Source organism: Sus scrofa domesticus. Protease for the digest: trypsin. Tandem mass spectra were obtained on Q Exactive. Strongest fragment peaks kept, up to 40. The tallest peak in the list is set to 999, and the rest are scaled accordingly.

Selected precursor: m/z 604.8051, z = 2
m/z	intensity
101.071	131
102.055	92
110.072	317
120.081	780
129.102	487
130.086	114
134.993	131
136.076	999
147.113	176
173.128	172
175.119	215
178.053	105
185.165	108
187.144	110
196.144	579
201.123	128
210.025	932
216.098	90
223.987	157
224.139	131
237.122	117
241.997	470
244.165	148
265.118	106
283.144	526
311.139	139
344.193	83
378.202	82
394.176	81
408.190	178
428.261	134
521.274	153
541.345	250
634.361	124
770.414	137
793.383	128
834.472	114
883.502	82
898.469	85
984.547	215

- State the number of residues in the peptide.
  Number of residues: 9.

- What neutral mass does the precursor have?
  Subtract 1.00728 from the m/z and multiply the result by 2: 1207.596 Da.

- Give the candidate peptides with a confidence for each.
  YFTYLIM[+15.9949]NK
ID confidence: 99%
Other candidates: -

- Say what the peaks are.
  y1 +K = 147.113; y3 +M[+15.9949]N = 408.190; y4 +I = 521.274; y5 +L = 634.361; y7 +TY = 898.469; b2 +YF = 311.139; y1-H2O = 129.102; y1-NH3 = 130.086; y3-CH4SO = 344.193; y7-CH4SO = 834.472; b3-H2O = 394.176; a2 = 283.144; int(TYL) = 378.202; immonium F = 120.081; immonium Y = 136.076